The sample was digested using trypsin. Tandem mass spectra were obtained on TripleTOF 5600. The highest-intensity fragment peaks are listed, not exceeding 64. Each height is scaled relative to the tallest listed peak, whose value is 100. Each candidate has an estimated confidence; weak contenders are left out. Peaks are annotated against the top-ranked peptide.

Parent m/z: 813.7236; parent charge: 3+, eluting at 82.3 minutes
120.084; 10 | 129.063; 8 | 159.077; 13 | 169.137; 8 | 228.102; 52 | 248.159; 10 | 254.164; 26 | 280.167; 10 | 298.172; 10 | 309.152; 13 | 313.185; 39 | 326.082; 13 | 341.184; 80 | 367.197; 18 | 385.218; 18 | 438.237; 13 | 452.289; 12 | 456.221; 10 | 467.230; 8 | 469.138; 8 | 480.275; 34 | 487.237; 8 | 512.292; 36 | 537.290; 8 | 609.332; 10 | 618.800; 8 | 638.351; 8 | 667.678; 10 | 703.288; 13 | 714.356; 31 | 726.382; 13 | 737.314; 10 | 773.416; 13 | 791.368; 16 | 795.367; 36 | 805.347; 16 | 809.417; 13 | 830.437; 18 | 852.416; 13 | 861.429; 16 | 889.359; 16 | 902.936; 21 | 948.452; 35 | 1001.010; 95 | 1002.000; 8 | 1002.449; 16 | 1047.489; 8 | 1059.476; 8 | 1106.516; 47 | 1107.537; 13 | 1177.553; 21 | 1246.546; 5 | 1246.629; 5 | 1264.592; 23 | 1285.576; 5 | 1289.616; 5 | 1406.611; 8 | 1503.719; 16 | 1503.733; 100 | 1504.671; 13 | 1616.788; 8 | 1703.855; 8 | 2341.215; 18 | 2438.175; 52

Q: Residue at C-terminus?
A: Arginine, symbol R.

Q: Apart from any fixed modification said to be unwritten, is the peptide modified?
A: Yes. Modification(s): phosphorylation on S3.

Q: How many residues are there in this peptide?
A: 24 residues.

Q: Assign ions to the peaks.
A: y4 512.292, y6 +SD 714.356, y7 +F 861.429, y8 +S 948.452, y10 +SA 1106.516, y11 +A 1177.553, y12 +S 1264.592, y15 +PAA 1503.719, y16 +I 1616.788, y17 +S 1703.855, y17^2 852.416, y18^2 +T 902.936, y20^2 +PV 1001.010, b2 +SA 159.077, y9-NH3 1002.449, b3-H3PO4 228.102, b4-H3PO4 341.184, b5-H3PO4 438.237, b7-H3PO4 638.351, b8-H2O 805.347

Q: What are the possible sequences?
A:
- SAS[+79.9663]LPVTSIPAASASASFSDSLHR - 0.90
- S[+79.9663]ASLPVTSIPAASASASFSDSLHR - 0.10
Localization is not certain.

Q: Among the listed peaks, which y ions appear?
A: y4, y6, y7, y8, y10, y11, y12, y15, y16, y17, y18 and y20.

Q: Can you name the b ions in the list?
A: b2.

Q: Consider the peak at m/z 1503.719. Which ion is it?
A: Peak m/z 1503.719 -> y15: the last 15 residues (PAASASASFSDSLHR), charge 1+.